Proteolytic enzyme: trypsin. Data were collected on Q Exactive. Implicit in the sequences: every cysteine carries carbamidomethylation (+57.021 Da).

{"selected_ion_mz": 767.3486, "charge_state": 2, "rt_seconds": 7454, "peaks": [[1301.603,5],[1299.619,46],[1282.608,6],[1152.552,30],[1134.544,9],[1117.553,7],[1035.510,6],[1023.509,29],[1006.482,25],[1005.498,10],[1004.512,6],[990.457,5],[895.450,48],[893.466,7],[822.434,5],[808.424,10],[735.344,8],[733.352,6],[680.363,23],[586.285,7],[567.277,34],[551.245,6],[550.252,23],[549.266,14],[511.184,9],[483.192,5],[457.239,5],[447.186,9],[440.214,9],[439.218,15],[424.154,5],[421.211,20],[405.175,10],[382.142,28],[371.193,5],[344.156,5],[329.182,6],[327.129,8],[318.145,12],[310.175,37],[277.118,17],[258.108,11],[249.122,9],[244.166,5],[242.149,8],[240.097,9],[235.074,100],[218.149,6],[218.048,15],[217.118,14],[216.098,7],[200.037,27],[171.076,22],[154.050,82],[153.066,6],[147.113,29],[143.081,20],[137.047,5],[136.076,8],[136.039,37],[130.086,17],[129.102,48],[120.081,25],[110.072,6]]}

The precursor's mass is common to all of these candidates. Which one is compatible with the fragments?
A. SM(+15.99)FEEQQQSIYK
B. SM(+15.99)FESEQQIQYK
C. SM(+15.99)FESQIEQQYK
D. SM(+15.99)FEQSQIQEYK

Answer: D

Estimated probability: 99%
Peaks accounted for:
147.113 y1 +K
310.175 y2 +Y
439.218 y3 +E
567.277 y4 +Q
680.363 y5 +I
808.424 y6 +Q
895.450 y7 +S
1023.509 y8 +Q
1152.552 y9 +E
1299.619 y10 +F
235.074 b2 +SM(+15.99)
382.142 b3 +F
511.184 b4 +E
129.102 y1-H2O
130.086 y1-NH3
421.211 y3-H2O
549.266 y4-H2O
550.252 y4-NH3
1005.498 y8-H2O
1006.482 y8-NH3
1134.544 y9-H2O
171.076 b2-CH4SO
318.145 b3-CH4SO
447.186 b4-CH4SO
483.192 a4
735.344 precursor-CH4SO^2
216.098 internal QS
240.097 internal EQ-H2O
242.149 internal QI
249.122 internal FE-CO
258.108 internal EQ
277.118 internal FE
329.182 internal SQI
344.156 internal QSQ
371.193 internal IQE
405.175 internal FEQ
424.154 internal M(+15.99)FE
457.239 internal QSQI
120.081 imm(F)
136.076 imm(Y)